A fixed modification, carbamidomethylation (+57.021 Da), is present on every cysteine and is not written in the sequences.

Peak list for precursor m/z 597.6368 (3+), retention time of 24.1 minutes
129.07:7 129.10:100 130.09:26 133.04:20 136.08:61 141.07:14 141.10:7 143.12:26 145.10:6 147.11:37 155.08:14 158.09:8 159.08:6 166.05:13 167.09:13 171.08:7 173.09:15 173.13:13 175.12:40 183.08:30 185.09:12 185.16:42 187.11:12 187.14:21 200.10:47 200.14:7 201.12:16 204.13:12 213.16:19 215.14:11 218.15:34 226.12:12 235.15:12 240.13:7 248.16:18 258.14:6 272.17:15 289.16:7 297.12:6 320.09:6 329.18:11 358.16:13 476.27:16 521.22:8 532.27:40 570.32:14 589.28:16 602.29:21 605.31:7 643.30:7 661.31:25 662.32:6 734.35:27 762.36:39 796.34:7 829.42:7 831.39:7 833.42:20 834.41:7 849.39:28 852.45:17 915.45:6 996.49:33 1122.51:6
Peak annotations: 129.10 -> y1-H2O; 130.09 -> y1-NH3; 133.04 -> Imm-C(cam); 147.11 -> y1; 185.16 -> a2; 200.14 -> y2-H2O; 201.12 -> y2-NH3; 213.16 -> b2; 218.15 -> y2; 329.18 -> y3-H2O; 532.27 -> y6; 570.32 -> b5; 602.29 -> y12-H2O^2; 643.30 -> y7-H2O; 661.31 -> y7; 762.36 -> y8; 829.42 -> b7; 831.39 -> y9-H2O; 849.39 -> y9; 1122.51 -> y11
Proposed sequence: VLNKDVCLSTEGGAEAK
Confidence: 99%
Other possibilities: nothing close
Elemental formula: C74H127N21O28S | Share of listed intensity explained: 43% | Backbone bonds with an ion: 10 of 16 | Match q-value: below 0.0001 | Protein: Formidase (PHATRDRAFT_54476, B7FYS6) | Location: 430-446 | Species: Phaeodactylum tricornutum

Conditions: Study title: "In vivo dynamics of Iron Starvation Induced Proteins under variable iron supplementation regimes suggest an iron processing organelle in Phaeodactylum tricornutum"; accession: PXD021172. Sample source (organism): Phaeodactylum tricornutum. Recorded for this sample: material: cells. Digestion enzyme: trypsin. Instrument: Q Exactive Plus.